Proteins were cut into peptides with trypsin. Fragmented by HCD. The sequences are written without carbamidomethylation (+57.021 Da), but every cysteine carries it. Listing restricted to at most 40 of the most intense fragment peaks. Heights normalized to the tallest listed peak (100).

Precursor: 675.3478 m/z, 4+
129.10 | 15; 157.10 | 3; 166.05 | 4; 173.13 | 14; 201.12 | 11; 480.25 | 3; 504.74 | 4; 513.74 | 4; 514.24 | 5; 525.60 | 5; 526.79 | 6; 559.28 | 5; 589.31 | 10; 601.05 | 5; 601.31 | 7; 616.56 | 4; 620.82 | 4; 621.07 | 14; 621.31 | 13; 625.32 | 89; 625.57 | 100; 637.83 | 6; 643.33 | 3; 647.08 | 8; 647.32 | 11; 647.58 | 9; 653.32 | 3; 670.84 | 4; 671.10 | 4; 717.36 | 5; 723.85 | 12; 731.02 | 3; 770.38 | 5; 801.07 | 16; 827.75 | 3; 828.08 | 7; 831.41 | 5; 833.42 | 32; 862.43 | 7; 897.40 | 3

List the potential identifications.
ISPPIKEEETKGDSVEKNQGTQQR (0.99)

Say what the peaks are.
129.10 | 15 unknown; 157.10 | 3 unknown; 166.05 | 4 unknown; 173.13 | 14 a2; 201.12 | 11 b2; 480.25 | 3 y8(2+); 504.74 | 4 unknown; 513.74 | 4 unknown; 514.24 | 5 unknown; 525.60 | 5 y14(3+); 526.79 | 6 unknown; 559.28 | 5 y15(3+); 589.31 | 10 y5; 601.05 | 5 y21(4+); 601.31 | 7 y21(4+) iso1; 616.56 | 4 unknown; 620.82 | 4 unknown; 621.07 | 14 unknown; 621.31 | 13 unknown; 625.32 | 89 y22(4+); 625.57 | 100 y22(4+) iso1; 637.83 | 6 y11(2+); 643.33 | 3 unknown; 647.08 | 8 y23(4+); 647.32 | 11 y23(4+) iso1; 647.58 | 9 y23(4+) iso2; 653.32 | 3 unknown; 670.84 | 4 precursor-H2O(4+); 671.10 | 4 precursor-NH3(4+); 717.36 | 5 y6; 723.85 | 12 y13(2+); 731.02 | 3 y19(3+); 770.38 | 5 unknown; 801.07 | 16 y21(3+); 827.75 | 3 unknown; 828.08 | 7 unknown; 831.41 | 5 y7; 833.42 | 32 y22(3+); 862.43 | 7 y23(3+); 897.40 | 3 unknown